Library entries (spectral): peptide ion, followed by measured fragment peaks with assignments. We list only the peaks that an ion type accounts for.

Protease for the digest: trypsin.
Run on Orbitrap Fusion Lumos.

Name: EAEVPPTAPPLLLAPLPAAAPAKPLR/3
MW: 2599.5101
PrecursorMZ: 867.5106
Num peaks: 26
102.0546 57 a1
169.0972 66 internal AP
183.0762 119 b2-H2O
183.1493 79 internal PL-CO
201.0870 103 b2
211.1443 65 internal PL
240.1340 81 internal PAA
296.1608 50 internal PPT
308.1966 58 internal PPL
312.1185 102 b3-H2O
330.1292 308 b3
367.1955 139 internal PPTA
421.2812 66 internal PPLL
534.3641 78 internal PPLLL
605.4020 138 internal PPLLLA
681.4413 300 y6
752.4747 57 y7
823.5219 96 y8
894.5526 69 y9
991.6030 999 y10
1104.6829 54 y11
1201.7401 654 y12
1272.7808 160 y13
1385.8545 104 y14
1806.1296 667 y18
2172.3247 908 y22
Assignment confidence: 0.99

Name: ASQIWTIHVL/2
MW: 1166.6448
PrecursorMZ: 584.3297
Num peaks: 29
101.0708 999 Q immonium
110.0712 237 H immonium
131.0813 136 a2
141.0657 121 b2-H2O
159.0759 147 b2
159.0914 127 W immonium
209.1395 121 internal HV-CO
214.1550 150 internal QI-CO
216.0975 247 internal SQ
231.1703 95 y2
237.1344 369 internal HV
242.1498 74 internal QI
251.1504 171 internal IH
269.1236 461 b3-H2O
287.1343 447 b3
350.2183 160 y3-H2O
352.1973 357 internal TIH
368.2287 896 y3
372.2230 101 a4
400.2173 196 b4
451.2660 226 internal TIHV
481.3119 173 y4
538.2767 463 internal WTIH
582.3599 396 y5
750.4278 330 y6-H2O
768.4385 919 y6
881.5235 322 y7
991.5704 234 y8-H2O
992.5565 94 y8-NH3
Assignment confidence: 0.99